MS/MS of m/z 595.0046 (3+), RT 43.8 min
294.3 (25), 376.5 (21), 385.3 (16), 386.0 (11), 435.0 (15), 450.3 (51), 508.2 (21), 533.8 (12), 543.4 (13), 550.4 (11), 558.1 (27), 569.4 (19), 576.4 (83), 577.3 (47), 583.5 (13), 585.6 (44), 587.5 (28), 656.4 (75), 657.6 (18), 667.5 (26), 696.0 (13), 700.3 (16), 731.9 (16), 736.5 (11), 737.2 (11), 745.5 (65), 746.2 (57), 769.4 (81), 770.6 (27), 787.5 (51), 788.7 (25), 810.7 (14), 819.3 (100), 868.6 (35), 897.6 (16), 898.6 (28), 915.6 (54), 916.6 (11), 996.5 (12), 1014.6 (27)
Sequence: RNNGTLLVQSLHGVFK [0.99]
Modifications: none | Elemental formula: C79H131N25O22 | Cleavages seen: 9 of 15 | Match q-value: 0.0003 | Measured neutral mass: 1781.992 Da
What each peak is: 294.3 [y2], 385.3 [b3 or b7^2+], 435.0 [b8^2+], 450.3 [y4], 508.2 [y9^2+], 543.4 [b5 or y15^3+], 569.4 [y5-H2O], 587.5 [y5], 656.4 [b6], 657.6 [b6 isotope], 667.5 [b12^2+], 696.0 [b13^2+], 700.3 [y6 or y13^2+], 736.5 [b14-H2O^2+], 745.5 [b14^2+], 769.4 [b7], 770.6 [b7 isotope], 787.5 [y7], 788.7 [y7 isotope], 819.3 [b15^2+], 868.6 [b8], 897.6 [y8-H2O], 915.6 [y8], 916.6 [y8 isotope], 996.5 [b9], 1014.6 [y9]

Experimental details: enzyme=trypsin. Precursors were fragmented using CID; instrument: LTQ Orbitrap. The fragment scans are low resolution (about ±0.5 m/z).